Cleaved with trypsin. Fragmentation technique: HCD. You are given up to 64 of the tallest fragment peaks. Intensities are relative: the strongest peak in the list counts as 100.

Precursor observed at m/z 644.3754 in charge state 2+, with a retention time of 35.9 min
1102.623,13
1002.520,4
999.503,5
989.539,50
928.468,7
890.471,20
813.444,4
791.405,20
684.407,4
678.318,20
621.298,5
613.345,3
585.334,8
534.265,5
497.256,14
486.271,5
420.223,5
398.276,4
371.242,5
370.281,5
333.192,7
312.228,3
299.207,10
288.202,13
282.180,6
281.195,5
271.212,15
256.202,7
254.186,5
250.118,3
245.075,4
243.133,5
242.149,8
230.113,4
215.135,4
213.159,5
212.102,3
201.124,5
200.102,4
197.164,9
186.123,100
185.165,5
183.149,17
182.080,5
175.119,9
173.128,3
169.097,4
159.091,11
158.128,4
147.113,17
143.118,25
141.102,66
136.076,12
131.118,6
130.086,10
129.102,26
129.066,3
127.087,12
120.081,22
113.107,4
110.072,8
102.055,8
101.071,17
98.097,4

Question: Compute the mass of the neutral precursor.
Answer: 1286.736 Da; that is (m/z − 1.00728) times 2.

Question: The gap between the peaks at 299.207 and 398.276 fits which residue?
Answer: The step is 99.069; valine (V) has residue mass 99.068 and matches it.

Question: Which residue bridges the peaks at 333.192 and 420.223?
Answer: The match is serine (S): gap 87.031, residue mass 87.032.

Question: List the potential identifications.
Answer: (cam)-KIVVLGSNSWK, probable

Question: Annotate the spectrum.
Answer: [(186.123, "b(1)"), (989.539, "y(9)"), (129.102, "y(1)-18"), (678.318, "y(6)"), (890.471, "y(8)"), (791.405, "y(7)"), (147.113, "y(1)"), (271.212, "a(2)"), (1102.623, "y(10)"), (159.091, "imm(W)"), (130.086, "y(1)-17"), (299.207, "b(2)"), (333.192, "y(2)"), (282.180, "b(2)-17"), (420.223, "y(3)"), (185.165, "IV-28 internal"), (281.195, "b(2)-18"), (486.271, "y(9)-18^2+"), (534.265, "y(4)"), (370.281, "a(3)"), (213.159, "IV internal"), (621.298, "y(5)"), (398.276, "b(3)"), (158.128, "a(1)"), (312.228, "IVV internal")]

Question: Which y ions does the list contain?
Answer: y1, y2, y3, y4, y5, y6, y7, y8, y9 and y10.

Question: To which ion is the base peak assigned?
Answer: The ion b(1) accounts for m/z 186.123: the first residue (K), charge 1+.

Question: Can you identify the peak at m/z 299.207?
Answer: Peak at m/z 299.207, assigned b(2): the first 2 residues (KI), charge 1+.

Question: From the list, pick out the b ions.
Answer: b1, b2 and b3.